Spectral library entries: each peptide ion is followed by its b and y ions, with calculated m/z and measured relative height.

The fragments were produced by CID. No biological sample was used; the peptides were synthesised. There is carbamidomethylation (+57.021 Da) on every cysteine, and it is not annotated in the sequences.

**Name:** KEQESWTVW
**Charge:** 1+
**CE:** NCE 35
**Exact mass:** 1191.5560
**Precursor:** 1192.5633
mass,INTENSITY %,ion
386.203,1,b3
405.213,1,y3
515.246,3,b4
591.293,1,y4
602.278,3,b5
678.325,2,y5
788.357,17,b6
807.367,1,y6
889.405,13,b7
935.426,4,y7
988.473,100,b8
END

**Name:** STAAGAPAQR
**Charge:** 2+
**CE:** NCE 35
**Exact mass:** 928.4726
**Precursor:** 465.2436
mass,INTENSITY %,ion
175.119,34,y1
189.087,9,b2
260.124,15,b3
300.167,8,y6(2+)
303.178,23,y2
331.161,57,b4
371.204,49,y8(2+)
374.215,13,y3
388.183,20,b5
471.267,100,y4
542.305,39,y5
556.273,15,b7
599.326,100,y6
627.310,10,b8
670.363,34,y7
741.400,26,y8
755.368,11,b9
842.448,1,y9
END

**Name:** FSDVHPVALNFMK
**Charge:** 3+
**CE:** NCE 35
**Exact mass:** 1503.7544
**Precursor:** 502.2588
mass,INTENSITY %,ion
147.113,1,y1
235.108,7,b2
270.136,1,y4(2+)
278.153,1,y2
293.635,1,b5(2+)
326.678,1,y5(2+)
350.135,2,b3
362.197,1,y6(2+)
391.695,2,b7(2+)
425.222,1,y3
427.214,2,b8(2+)
449.203,1,b4
460.257,24,y8(2+)
528.787,6,y9(2+)
539.265,1,y4
540.777,1,b10(2+)
578.321,15,y10(2+)
586.262,8,b5
614.311,1,b11(2+)
635.834,96,y11(2+)
652.349,2,y5
679.350,100,y12(2+)
679.832,100,b12(2+)
723.386,6,y6
782.383,1,b7
822.454,1,y7
853.420,1,b8
919.507,9,y8
1056.566,1,y9
1080.547,1,b10
1155.634,1,y10
1227.616,1,b11
END

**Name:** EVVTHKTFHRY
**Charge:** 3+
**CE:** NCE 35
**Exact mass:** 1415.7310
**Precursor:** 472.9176
mass,INTENSITY %,ion
182.081,1,y1
229.118,8,b2
238.124,3,y3(2+)
311.658,6,y4(2+)
328.187,2,b3
338.182,5,y2
347.698,1,b6(2+)
362.182,17,y5(2+)
398.222,2,b7(2+)
426.230,27,y6(2+)
429.234,1,b4
475.241,8,y3
494.759,46,y7(2+)
540.285,1,b9(2+)
545.283,100,y8(2+)
566.293,1,b5
594.817,94,y9(2+)
618.336,12,b10(2+)
622.310,12,y4
644.352,2,y10(2+)
694.388,2,b6
723.357,7,y5
795.436,1,b7
851.452,1,y6
942.504,1,b8
END

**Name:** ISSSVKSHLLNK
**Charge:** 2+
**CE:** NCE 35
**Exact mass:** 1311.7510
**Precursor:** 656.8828
mass,INTENSITY %,ion
201.123,4,b2
261.156,34,y2
288.155,2,b3
345.195,1,b7(2+)
356.211,3,y6(2+)
374.240,25,y3
375.187,6,b4
413.725,5,b8(2+)
420.259,7,y7(2+)
469.793,5,y8(2+)
470.267,14,b9(2+)
474.256,16,b5
487.324,24,y4
513.309,22,y9(2+)
526.809,20,b10(2+)
556.825,91,y10(2+)
583.830,57,b11(2+)
600.341,100,y11(2+)
602.351,13,b6
624.383,50,y5
689.383,11,b7
711.415,73,y6
826.442,23,b8
839.510,75,y7
938.578,17,y8
939.526,56,b9
1025.610,16,y9
1052.610,75,b10
1112.642,19,y10
1166.653,16,b11
1199.674,2,y11
END